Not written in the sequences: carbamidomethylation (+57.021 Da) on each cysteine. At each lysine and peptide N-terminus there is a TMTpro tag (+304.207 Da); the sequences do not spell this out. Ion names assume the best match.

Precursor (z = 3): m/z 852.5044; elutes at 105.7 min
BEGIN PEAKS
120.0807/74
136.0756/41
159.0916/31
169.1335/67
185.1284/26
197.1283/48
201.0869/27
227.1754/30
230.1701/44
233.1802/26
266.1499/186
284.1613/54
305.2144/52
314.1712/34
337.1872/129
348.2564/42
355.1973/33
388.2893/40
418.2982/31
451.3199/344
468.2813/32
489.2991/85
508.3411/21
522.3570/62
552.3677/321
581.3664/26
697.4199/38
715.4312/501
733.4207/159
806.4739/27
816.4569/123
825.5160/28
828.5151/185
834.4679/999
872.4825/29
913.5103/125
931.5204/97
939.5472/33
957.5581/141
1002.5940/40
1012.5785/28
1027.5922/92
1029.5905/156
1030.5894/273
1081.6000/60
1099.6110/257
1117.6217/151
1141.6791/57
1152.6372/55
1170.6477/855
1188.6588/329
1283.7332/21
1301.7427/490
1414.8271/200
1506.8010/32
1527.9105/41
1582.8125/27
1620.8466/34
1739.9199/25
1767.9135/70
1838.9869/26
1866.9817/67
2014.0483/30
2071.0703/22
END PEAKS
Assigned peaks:
b5 834.4679
b9-H2O 1170.6477
y3 715.4312
b10 1301.7427
y1 451.3199
b9 1188.6588
y2 552.3677
b7 1030.5894
b8-H2O 1099.6110
b11 1414.8271
internal PVS-H2O 266.1499
y4 828.5151
b4 733.4207
b8 1117.6217
y5 957.5581
b6-H2O 913.5103
b5-H2O 816.4569
b6 931.5204
b2 489.2991
imm(F) 120.0807
internal PV-CO 169.1335
y7 1141.6791
internal PVS 284.1613
intact tag 305.2144
internal PV 197.1283
b12 1527.9105
imm(Y) 136.0756
a7 1002.5940
y3-H2O 697.4199
internal LAE 314.1712
y5-H2O 939.5472
internal PVSA 355.1973
internal PVSAL 468.2813
internal LL 227.1754
b7-H2O 1012.5785
a5 806.4739
internal AE 201.0869
internal AL 185.1284
internal PVSALL 581.3664
b10-H2O 1283.7332
Putative peptide: PSPFTPVSALLLAEIYTK, probability 0.98
Molecular formula: C109[13C]14H197N21[15N]4O32
Precursor error: +0.2 ppm
Matched intensity: 85%
Cleavages seen: 15 of 17
From protein: 4-trimethylaminobutyraldehyde dehydrogenase (Aldh9a1, Q9JLJ3)
Species: Rattus norvegicus
Measured neutral mass: 2554.491 Da

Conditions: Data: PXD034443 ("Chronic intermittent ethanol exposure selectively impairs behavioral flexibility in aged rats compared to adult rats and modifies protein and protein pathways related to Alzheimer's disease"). The biological material was derived from Rattus norvegicus. Sample conditions: material: hippocampus; time: young adult (8 weeks old at start); tmt mix: ethanol gavage and water gavage rats; fraction: 22. The digestion used trypsin. Acquired on Q Exactive HF.